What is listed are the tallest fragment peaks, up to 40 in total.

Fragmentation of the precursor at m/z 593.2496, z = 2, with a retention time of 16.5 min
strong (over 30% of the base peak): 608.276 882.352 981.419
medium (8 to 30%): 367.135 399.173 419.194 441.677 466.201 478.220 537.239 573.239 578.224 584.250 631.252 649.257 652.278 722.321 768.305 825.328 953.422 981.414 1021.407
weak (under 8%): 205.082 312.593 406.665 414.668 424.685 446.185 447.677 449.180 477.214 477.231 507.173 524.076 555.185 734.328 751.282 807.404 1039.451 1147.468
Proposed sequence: DNHVAAC[+57.0215]GGVGE - 0.99
Mods: carbamidomethylation on C7 | Elemental formula: C46H72N16O19S | Precursor error: -2.9 ppm | Explained intensity: 74% | Backbone bonds with an ion: 8 of 11 | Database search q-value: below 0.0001 | Species: Caulobacter vibrioides | Order not fixed by the main ion series: D1-H3, G11-E12
Labelled peaks:
205.082,y2
367.135,b3
441.677,b9(2+)
449.180,b4-NH3
466.201,b4
537.239,b5
578.224,y6
584.250,p-H2O(2+)
608.276,b6
631.252,y7-H2O
649.257,y7
751.282,b7-NH3
768.305,b7
825.328,b8
882.352,b9
953.422,a10
981.419,b10
1021.407,b11-NH3

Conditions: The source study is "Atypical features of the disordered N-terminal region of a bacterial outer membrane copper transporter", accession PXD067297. The specimen is from Caulobacter vibrioides NA1000. Recorded for this sample: strain: NA1000; medium: PYE. Protein digestion was performed with trypsin. The spectra were recorded on timsTOF Pro.